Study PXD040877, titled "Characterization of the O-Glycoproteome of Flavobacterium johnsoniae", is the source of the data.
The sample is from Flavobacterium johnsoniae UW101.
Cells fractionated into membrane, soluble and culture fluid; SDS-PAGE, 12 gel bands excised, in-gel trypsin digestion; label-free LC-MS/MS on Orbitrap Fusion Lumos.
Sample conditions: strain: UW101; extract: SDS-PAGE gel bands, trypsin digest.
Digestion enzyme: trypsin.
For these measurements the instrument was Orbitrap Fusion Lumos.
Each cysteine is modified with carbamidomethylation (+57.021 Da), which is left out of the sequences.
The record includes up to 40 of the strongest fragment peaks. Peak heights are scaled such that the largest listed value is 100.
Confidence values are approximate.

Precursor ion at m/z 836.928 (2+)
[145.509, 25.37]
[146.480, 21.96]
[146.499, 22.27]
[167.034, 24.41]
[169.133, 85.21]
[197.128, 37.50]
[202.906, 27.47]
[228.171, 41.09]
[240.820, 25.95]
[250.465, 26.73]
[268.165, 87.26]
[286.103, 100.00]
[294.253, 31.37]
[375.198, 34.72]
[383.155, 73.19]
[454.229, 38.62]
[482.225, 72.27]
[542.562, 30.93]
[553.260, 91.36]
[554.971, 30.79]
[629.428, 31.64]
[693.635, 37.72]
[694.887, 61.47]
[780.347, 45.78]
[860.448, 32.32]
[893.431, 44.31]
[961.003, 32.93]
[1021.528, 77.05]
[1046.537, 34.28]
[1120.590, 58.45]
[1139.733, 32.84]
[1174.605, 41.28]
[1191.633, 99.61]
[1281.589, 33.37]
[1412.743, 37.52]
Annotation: 375.198 = y_3 | 780.347 = y_6 | 893.431 = y_7 | 1021.528 = y_8 | 1120.590 = y_9 | 1191.633 = y_10 | 286.103 = b_3 | 383.155 = b_4 | 482.225 = b_5 | 553.260 = b_6 | 1174.605 = y_10-NH3 | 454.229 = a_5 | 169.133 = PV-CO internal | 197.128 = PV internal | 228.171 = VK internal | 268.165 = PVA internal
Best candidate: [Delta:H(2)C(2)]-SGDPVAVKLFEENNK
Est. probability: 90%
Modifications: an acetaldehyde adduct on the N-terminus | Calculated monoisotopic mass: 1671.8468 Da | Bond coverage: 8 of 14 | Source protein: Cytochrome c, class I (Fjoh_1634, A5FJF1) | Position in protein: 104-118 | Taxon: Flavobacterium johnsoniae | Order not shown by the fragments: S1-D3, F10-E12, N13-K15